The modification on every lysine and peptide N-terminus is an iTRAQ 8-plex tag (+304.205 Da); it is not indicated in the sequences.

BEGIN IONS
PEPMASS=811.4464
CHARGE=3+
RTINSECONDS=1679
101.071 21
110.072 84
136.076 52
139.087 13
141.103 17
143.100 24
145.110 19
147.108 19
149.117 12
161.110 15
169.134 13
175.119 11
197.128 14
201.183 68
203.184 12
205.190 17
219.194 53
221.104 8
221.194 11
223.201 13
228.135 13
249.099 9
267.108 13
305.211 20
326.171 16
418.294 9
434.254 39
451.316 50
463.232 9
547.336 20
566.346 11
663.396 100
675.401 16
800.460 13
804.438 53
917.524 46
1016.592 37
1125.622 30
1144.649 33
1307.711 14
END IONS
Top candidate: ELQELVQYPVEHPDK, near certain, 99%
Modifications: only the fixed ones | Chemical formula: C96[13C]14H174N26[15N]2O33 | Mass error: -1.4 ppm | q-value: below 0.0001 | Protein: Transitional endoplasmic reticulum ATPase (A0A3Q1EVW8) | Residues: 488-502 | Measured neutral mass: 2431.317 Da
Annotated peaks: y1 (451.316), y2 (566.346), y3 (663.396), y4 (800.460), y7 (1125.622), b1 (434.254), b2 (547.336), b3 (675.401), b4 (804.438), b5 (917.524), b6 (1016.592), b7 (1144.649), b8 (1307.711), int(PV-CO) (169.134), int(PV) (197.128), int(VQ) (228.135), int(EH-H2O) (249.099), int(EH) (267.108), int(PVE) (326.171), int(PVEH) (463.232), immonium Q (101.071), immonium H (110.072), immonium Y (136.076), whole tag (305.211)

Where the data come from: Material from Acanthochromis polyacanthus was analysed. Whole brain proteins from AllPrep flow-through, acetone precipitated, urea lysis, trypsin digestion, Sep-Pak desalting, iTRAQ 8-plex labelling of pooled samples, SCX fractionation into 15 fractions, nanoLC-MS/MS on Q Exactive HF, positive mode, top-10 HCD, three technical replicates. Recorded for this sample: material: whole brain; time: juvenile, 5 weeks old; extract: protein, tryptic peptides, SCX fractionated; mixed channels: control and elevated CO2 (short-term, long-term, inter-generational) for sensitive and tolerant parental phenotypes. Digestion enzyme: trypsin. Instrument | Q Exactive HF.